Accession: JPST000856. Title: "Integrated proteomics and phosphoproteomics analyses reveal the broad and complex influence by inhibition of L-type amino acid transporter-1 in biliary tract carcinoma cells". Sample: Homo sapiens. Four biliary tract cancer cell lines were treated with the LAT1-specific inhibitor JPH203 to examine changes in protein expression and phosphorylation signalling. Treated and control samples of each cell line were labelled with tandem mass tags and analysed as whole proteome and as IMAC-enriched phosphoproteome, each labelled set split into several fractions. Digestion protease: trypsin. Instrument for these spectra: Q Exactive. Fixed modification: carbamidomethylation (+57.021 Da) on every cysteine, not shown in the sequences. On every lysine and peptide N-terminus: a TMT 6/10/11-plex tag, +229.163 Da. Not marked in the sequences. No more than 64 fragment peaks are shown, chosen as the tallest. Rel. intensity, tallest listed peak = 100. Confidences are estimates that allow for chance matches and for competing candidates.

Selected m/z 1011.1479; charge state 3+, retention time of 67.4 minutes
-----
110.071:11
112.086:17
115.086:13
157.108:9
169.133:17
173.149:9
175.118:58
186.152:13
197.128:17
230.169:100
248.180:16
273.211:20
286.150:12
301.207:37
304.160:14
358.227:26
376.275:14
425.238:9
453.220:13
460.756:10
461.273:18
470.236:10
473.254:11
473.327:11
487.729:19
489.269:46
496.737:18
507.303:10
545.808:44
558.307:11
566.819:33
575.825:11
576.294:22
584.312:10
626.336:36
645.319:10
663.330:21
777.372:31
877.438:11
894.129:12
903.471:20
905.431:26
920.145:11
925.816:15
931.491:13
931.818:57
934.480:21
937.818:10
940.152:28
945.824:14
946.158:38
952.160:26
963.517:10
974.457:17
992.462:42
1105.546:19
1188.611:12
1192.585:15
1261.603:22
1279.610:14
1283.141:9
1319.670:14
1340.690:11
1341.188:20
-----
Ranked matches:
1. AGMSSNQSISSPVLDAVPRT[Phospho]PS[Phospho]RER (prob. 70%)
2. AGMSSNQSISS[Phospho]PVLDAVPRTPS[Phospho]RER (prob. 20%)
Same sequence; the site is what is uncertain.
From protein: Serine/arginine repetitive matrix protein 2 (SRRM2, Q9UQ35)
Residues: 1394-1418
Observed mass: 3030.422 Da
Fragment assignments (best match):
-----
110.071:11 <?>
112.086:17 <imm(R-NH3)>
115.086:13 <?>
157.108:9 <y1-H2O>
169.133:17 <?>
173.149:9 <?>
175.118:58 <y1>
186.152:13 <?>
197.128:17 <?>
230.169:100 <cleaved tag>
248.180:16 <?>
273.211:20 <a1>
286.150:12 <y2-H2O>
301.207:37 <b1>
304.160:14 <y2>
358.227:26 <b2>
376.275:14 <?>
425.238:9 <internal PVLD>
453.220:13 <?>
460.756:10 <?>
461.273:18 <a3>
470.236:10 <?>
473.254:11 <?>
473.327:11 <?>
487.729:19 <?>
489.269:46 <b3>
496.737:18 <?>
507.303:10 <?>
545.808:44 <?>
558.307:11 <?>
566.819:33 <?>
575.825:11 <?>
576.294:22 <b4>
584.312:10 <?>
626.336:36 <y5-H3PO4>
645.319:10 <b5-H2O>
663.330:21 <b5>
777.372:31 <b6>
877.438:11 <a7>
894.129:12 <?>
903.471:20 <?>
905.431:26 <b7>
920.145:11 <?>
925.816:15 <?>
931.491:13 <?>
931.818:57 <?>
934.480:21 <?>
937.818:10 <?>
940.152:28 <?>
945.824:14 <?>
946.158:38 <?>
952.160:26 <?>
963.517:10 <?>
974.457:17 <b8-H2O>
992.462:42 <b8>
1105.546:19 <b9>
1188.611:12 <?>
1192.585:15 <b10>
1261.603:22 <b11-H2O>
1279.610:14 <b11>
1283.141:9 <?>
1319.670:14 <?>
1340.690:11 <?>
1341.188:20 <?>
-----